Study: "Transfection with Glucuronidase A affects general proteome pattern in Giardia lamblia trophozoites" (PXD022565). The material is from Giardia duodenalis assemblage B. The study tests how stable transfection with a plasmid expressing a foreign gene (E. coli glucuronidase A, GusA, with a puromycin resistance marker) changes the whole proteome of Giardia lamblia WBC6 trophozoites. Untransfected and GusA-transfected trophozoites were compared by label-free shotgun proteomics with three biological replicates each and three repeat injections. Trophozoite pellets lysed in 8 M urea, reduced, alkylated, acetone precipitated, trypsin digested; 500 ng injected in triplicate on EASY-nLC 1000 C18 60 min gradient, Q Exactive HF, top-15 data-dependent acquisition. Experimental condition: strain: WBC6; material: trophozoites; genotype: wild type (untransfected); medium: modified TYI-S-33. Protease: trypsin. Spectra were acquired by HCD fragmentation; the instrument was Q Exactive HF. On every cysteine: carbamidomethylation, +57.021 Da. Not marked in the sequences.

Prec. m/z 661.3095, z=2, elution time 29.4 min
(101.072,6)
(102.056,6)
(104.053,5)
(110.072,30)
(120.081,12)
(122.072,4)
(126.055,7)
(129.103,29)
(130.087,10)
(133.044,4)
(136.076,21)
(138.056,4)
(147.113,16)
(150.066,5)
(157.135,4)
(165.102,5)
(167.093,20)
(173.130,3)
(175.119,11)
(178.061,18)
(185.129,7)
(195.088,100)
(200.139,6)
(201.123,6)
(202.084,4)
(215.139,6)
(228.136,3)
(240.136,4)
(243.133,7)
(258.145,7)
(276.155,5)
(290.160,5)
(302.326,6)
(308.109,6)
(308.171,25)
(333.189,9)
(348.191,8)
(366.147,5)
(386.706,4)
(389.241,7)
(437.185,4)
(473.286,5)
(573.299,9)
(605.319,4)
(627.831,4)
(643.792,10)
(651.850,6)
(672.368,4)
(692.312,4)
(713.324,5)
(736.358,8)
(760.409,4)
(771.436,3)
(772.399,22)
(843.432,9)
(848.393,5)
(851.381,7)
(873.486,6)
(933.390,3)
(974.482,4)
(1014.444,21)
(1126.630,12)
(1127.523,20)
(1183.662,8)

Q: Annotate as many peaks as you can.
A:
* 147.113 = y1
* 276.155 = y2
* 389.241 = y3
* 605.319 = y5
* 736.358 = y6
* 851.381 = y7
* 1014.444 = y8
* 1127.523 = y9
* 195.088 = b2
* 308.171 = b3
* 129.103 = y1-H2O
* 130.087 = y1-NH3
* 258.145 = y2-H2O
* 290.160 = b3-H2O
* 167.093 = a2
* 215.139 = int EL-CO
* 243.133 = int EL
* 102.056 = imm. E
* 104.053 = imm. M
* 110.072 = imm. H
* 136.076 = imm. Y

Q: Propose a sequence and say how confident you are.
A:
1. GHLYDMSELEK: 99%

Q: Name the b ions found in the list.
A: b2 and b3.